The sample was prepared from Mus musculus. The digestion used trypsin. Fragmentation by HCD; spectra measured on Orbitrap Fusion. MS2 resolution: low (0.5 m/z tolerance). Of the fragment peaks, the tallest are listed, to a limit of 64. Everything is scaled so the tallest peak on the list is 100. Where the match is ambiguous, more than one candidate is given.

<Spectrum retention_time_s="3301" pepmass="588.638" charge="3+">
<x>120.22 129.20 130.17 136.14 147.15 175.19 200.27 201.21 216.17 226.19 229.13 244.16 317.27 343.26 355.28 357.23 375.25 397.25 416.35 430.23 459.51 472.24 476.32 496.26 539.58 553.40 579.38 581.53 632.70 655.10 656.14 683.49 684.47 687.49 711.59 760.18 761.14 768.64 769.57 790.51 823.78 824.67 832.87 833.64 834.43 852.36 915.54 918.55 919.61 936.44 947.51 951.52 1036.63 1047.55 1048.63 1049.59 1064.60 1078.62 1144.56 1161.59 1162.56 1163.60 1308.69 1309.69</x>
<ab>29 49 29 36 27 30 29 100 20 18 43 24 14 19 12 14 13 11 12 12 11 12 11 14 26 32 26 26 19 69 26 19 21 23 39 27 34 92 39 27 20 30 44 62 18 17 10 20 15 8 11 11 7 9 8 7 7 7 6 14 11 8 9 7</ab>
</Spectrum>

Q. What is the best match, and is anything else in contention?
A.
#1 VENLFNEKCGEALGLK, near certain

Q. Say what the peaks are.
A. 120.22 is imm(F); 129.20 is y1-H2O; 147.15 is y1; 201.21 is a2; 229.13 is b2; 317.27 is y3; 343.26 is b3; 430.23 is y4; 539.58 is b9^2; 581.53 is y11^2; 632.70 is b11^2; 655.10 is y12^2; 687.49 is y7; 711.59 is y13^2; 768.64 is y14^2; 790.51 is y8; 832.87 is y15^2; 918.55 is y9; 919.61 is y9 M+1; 1047.55 is y10; 1144.56 is y11-NH3; 1161.59 is y11; 1162.56 is y11 M+1; 1308.69 is y12; 1309.69 is y12 M+1

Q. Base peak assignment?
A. m/z 201.21 represents a2, namely the first 2 residues (VE), charge 1+, minus CO.

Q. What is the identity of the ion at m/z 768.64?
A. Identity of m/z 768.64: y14^2 - the last 14 residues (NLFNEKCGEALGLK), charge 2+.

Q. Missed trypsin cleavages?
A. Yes: after K8 (1 in all).

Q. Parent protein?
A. General transcription factor II-I (Gtf2i, Q9ESZ8), residues 737 to 752.